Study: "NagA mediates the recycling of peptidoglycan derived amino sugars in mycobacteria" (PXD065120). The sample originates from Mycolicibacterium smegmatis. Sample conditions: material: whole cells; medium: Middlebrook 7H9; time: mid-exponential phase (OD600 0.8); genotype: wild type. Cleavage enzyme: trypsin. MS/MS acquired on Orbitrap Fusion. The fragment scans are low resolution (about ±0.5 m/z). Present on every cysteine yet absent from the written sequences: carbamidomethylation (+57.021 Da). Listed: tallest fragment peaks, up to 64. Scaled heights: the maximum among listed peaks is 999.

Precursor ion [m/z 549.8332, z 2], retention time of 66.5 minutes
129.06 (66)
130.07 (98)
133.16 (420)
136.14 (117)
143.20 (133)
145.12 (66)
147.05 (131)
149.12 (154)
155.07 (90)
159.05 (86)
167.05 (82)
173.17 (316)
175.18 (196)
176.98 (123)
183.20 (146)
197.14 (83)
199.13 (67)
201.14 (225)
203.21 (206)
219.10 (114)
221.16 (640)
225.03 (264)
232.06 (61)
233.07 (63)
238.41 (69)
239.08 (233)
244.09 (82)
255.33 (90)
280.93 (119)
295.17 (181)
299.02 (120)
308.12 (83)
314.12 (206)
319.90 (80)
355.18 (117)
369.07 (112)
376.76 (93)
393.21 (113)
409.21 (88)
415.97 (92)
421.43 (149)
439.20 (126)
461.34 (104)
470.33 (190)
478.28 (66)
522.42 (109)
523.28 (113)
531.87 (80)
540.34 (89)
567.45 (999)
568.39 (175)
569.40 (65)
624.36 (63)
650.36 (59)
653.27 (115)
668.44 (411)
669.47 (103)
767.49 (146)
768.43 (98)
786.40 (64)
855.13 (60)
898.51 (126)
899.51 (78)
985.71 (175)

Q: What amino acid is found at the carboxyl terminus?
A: K (lysine).

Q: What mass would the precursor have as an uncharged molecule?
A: 1097.652 Da, found by subtracting 1.00728 from the m/z and multiplying the difference by 2.

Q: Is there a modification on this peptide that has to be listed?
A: No modification to report.

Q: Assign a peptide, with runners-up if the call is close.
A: ISMVTPPLIK [0.99]

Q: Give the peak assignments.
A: 147.05 is y1+ | 470.33 is y4+ | 567.45 is y5+ | 668.44 is y6+ | 767.49 is y7+ | 898.51 is y8+ | 985.71 is y9+ | 201.14 is b2+ | 129.06 is y1-H2O+ | 130.07 is y1-NH3+ | 355.18 is y3-H2O+ | 650.36 is y6-H2O+ | 183.20 is b2-H2O+ | 314.12 is b3-H2O+ | 173.17 is a2+ | 568.39 is y5+ 13C | 669.47 is y6+ 13C | 899.51 is y8+ 13C

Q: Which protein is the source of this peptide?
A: Conserved hypothetical alanine rich protein (MSMEI_0053, I7F4G7), residues 213 to 222; it is shared, with other genes numbering 1.

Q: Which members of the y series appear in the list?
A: y1, y4, y5, y6, y7, y8 and y9.

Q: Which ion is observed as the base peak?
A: m/z 567.45 represents y5+, namely the last 5 residues (PPLIK), charge 1+.